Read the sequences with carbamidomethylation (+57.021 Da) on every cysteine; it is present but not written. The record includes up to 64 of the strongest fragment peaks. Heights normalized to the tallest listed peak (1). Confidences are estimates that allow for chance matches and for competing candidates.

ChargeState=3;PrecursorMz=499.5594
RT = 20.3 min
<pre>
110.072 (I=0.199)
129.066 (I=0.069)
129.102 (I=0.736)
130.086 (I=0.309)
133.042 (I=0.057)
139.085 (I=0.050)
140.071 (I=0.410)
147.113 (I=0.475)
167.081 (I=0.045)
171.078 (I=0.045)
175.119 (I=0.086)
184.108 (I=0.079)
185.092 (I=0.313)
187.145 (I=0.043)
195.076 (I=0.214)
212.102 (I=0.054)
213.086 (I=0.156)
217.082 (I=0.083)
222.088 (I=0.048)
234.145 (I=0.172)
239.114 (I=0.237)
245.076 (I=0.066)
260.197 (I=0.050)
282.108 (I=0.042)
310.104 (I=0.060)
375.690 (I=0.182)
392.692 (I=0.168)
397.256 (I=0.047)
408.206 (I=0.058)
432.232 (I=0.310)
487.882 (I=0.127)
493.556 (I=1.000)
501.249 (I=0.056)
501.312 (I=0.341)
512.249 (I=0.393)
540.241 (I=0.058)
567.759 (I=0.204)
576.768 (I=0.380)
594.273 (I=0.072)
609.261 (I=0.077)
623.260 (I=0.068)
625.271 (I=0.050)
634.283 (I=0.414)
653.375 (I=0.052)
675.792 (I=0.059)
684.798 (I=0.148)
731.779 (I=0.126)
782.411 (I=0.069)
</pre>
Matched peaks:
493.556,p-H2O+++
129.102,y1-H2O
147.113,y1
634.283,y11++
512.249,y9++
576.768,y10++
432.232,y8++
130.086,y1-NH3
567.759,y10-H2O++
375.690,y7++
234.145,y2
213.086,b2-NH3
217.082,int TD
594.273,y6
623.260,b11-H2O++
245.076,int DE
408.206,y4
133.042,immonium C(cam)
212.102,b2-H2O
625.271,y11-H2O++
Ranking:
1. QTDECIRGESSSK, very strong, 99%
Modifications: only the fixed ones
Molecular formula: C57H97N19O26S
Share of listed intensity explained: 61%
Cleavages seen: 9 of 12
Source protein: Rho guanine nucleotide exchange factor 6 (ARHGEF6, Q15052)
Location: 759-771
Species: Homo sapiens
Measured neutral mass: 1495.656 Da
Stretches of unproven order: Q1-T2, G8-E9

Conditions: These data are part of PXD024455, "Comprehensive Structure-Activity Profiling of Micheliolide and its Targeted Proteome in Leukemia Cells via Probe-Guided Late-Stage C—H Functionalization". The specimen is from Homo sapiens. Proteolytic enzyme: trypsin. The measurements used Q Exactive Plus as the mass spectrometer and HCD for fragmentation.